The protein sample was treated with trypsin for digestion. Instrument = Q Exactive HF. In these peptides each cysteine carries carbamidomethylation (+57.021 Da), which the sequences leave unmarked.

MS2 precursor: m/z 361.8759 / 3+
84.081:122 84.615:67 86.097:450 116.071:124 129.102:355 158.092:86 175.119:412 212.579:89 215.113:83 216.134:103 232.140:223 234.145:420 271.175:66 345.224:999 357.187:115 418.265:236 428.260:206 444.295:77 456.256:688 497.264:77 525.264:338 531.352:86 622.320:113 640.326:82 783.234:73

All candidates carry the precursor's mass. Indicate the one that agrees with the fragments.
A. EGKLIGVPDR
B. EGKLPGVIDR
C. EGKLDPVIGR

C.

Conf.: 0.99
Assignments: imm. K-NH3 at 84.081; imm. L/I at 86.097; y1-NH3 at 158.092; y1 at 175.119; y2-NH3 at 215.113; y2 at 232.140; y5²⁺ at 271.175; y3 at 345.224; y4 at 444.295; b5-H2O at 525.264; b6-H2O at 622.320; b6 at 640.326
Another precursor seems to contribute: AREVPLAISK, 3+, precursor 361.89. Ions: y2 at 234.145; b3 at 357.187; y4 at 418.265; b4 at 456.256; y5 at 531.352